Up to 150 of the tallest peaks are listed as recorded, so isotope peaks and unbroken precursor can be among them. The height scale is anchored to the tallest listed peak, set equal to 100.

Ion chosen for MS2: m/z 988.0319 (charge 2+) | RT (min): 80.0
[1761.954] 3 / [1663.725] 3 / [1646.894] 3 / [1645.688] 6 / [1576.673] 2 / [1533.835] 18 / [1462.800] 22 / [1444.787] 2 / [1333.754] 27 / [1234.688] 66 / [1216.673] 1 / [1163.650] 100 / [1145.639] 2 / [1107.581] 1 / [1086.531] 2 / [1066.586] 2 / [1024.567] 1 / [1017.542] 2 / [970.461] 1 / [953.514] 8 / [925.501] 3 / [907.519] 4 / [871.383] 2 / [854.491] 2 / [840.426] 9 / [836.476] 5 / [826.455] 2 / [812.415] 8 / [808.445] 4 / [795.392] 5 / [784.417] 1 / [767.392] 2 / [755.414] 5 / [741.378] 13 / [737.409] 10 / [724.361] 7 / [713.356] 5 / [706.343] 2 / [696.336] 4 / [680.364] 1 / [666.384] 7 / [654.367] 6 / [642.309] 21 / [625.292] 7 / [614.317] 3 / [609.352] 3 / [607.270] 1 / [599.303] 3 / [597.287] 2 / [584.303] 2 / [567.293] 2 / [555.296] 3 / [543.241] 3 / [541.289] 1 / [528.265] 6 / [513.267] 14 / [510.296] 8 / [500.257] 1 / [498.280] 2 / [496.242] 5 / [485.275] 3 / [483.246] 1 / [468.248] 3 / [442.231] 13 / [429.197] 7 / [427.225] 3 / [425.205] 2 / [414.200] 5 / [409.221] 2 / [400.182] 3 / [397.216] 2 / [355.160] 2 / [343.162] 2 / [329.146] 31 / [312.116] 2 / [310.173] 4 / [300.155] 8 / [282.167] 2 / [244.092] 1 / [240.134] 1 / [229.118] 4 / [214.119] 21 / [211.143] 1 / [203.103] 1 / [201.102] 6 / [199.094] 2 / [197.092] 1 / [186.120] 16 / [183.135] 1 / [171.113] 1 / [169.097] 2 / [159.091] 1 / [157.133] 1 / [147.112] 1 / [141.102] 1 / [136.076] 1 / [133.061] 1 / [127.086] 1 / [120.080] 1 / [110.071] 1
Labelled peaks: 147.11 y1, 310.17 y2, 510.30 y4, 666.38 y6, 840.43 y8, 953.51 y9, 1066.59 y10, 1163.65 y11, 1234.69 y12, 1333.75 y13, 1462.80 y14, 1533.84 y15, 1761.95 y17, 214.12 b2, 329.15 b3, 442.23 b4, 513.27 b5, 642.31 b6, 741.38 b7, 812.42 b8, 468.25 y9-H2O^2, 1145.64 y11-H2O, 1216.67 y12-H2O, 1444.79 y14-H2O, 197.09 b2-NH3, 312.12 b3-NH3, 425.21 b4-NH3, 496.24 b5-NH3, 724.36 b7-NH3, 795.39 b8-NH3, 186.12 a2, 485.28 a5, 614.32 a6, 784.42 a8, 141.10 AP-CO internal, 169.10 AP internal, 171.11 VA internal, 211.14 PI internal, 229.12 DL internal, 300.16 DLA internal, 429.20 DLAE internal, 555.30 PILCAG internal, 136.08 Imm-Y
Proposed peptide: NVDLAEVAPILCAGVTVYK (confidence 99%)
Elemental formula: C89H147N21O27S
Monoisotopic mass: 1974.0496 Da
Precursor error: -0.2 ppm
Bond coverage: 14 of 18
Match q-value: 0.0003
Neutral mass: 1974.049 Da

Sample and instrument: The peptides result from digestion with trypsin.